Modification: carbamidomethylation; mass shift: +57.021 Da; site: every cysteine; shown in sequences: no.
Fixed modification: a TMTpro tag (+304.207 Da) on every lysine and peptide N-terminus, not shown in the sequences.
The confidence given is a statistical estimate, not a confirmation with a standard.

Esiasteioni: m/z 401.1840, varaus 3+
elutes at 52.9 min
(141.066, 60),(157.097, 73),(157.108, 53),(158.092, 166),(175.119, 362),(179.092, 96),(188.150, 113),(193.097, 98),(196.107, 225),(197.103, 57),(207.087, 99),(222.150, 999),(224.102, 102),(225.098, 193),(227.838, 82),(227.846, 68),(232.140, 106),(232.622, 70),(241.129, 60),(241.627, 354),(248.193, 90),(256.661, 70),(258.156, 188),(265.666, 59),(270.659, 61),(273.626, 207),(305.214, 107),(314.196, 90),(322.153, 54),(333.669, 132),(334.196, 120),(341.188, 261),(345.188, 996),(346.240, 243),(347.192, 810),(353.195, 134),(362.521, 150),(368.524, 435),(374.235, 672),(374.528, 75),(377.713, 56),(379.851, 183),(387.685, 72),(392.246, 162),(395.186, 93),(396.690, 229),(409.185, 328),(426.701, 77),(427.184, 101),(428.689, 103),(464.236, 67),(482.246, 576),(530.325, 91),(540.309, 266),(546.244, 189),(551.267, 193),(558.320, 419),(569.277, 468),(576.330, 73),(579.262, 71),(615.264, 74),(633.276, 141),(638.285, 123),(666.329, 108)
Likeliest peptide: S[Phospho]PSHSM[Oxidation]R - good; or SPS[Phospho]HSM[Oxidation]R - speculative
Calculated mass: 1200.5283 Da | Precursor error: +1.5 ppm | Bonds covered: 5 of 6 | Order taken from the database: S1-P2
Peaks accounted for for the leading candidate: 157.11 = y1-H2O | 158.09 = y1-NH3 | 175.12 = y1 | 241.63 = y4-CH4SO++ | 258.16 = y2-CH4SO | 273.63 = y4++ | 305.21 = tag ion | 322.15 = y2 | 345.19 = y3-CH4SO | 368.52 = prec-H3PO4+++ | 379.85 = prec-CH4SO+++ | 409.19 = y3 | 482.25 = y4-CH4SO | 546.24 = y4 | 558.32 = b3-H3PO4 | 569.28 = y5-CH4SO | 615.26 = y5-H2O | 633.28 = y5 | 638.29 = b3-H2O | 666.33 = y6-CH4SO

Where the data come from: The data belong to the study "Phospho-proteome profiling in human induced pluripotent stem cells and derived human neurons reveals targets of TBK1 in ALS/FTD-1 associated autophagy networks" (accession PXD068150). The sample comes from Homo sapiens. Conditions of this sample: method: TMTpro 18-plex, Orbitrap HCD MS2. The digest was prepared with trypsin. Ions fragmented via HCD.